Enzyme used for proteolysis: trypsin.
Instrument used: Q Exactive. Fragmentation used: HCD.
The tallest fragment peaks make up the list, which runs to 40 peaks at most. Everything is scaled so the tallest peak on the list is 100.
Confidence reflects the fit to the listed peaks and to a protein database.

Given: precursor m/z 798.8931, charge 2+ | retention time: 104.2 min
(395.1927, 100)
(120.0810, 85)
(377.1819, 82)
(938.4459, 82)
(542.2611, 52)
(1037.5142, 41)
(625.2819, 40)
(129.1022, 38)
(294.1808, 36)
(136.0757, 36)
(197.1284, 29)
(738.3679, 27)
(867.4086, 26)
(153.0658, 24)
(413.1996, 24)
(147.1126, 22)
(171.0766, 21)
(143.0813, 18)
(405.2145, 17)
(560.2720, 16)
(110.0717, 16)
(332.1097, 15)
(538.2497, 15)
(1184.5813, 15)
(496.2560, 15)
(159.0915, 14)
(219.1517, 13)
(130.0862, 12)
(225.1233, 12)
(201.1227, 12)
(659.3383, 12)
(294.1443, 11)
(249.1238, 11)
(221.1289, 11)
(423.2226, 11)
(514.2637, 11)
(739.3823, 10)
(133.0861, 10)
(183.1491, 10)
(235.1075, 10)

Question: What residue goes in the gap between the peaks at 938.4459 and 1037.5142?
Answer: Subtraction gives 99.0683, which matches the residue mass of valine (V) (99.0684).

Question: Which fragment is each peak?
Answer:
m/z 147.1126: y(1) +K
m/z 294.1808: y(2) +F
m/z 423.2226: y(3) +E
m/z 538.2497: y(4) +D
m/z 625.2819: y(5) +S
m/z 738.3679: y(6) +I
m/z 867.4086: y(7) +E
m/z 938.4459: y(8) +A
m/z 1037.5142: y(9) +V
m/z 1184.5813: y(10) +F
m/z 225.1233: b(2) +(pyro)-QI
m/z 413.1996: b(4) +ST
m/z 560.2720: b(5) +F
m/z 659.3383: b(6) +V
m/z 129.1022: y(1)-H2O
m/z 130.0862: y(1)-NH3
m/z 405.2145: y(3)-H2O
m/z 294.1443: b(3)-H2O
m/z 395.1927: b(4)-H2O
m/z 542.2611: b(5)-H2O
m/z 197.1284: a(2)
m/z 201.1227: internal IS
m/z 221.1289: internal TF-CO
m/z 249.1238: internal TF
m/z 332.1097: internal SDE
m/z 120.0810: imm. F

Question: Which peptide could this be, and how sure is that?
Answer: (pyro)-QISTFVAEISDEFK
Estimated confidence: 99%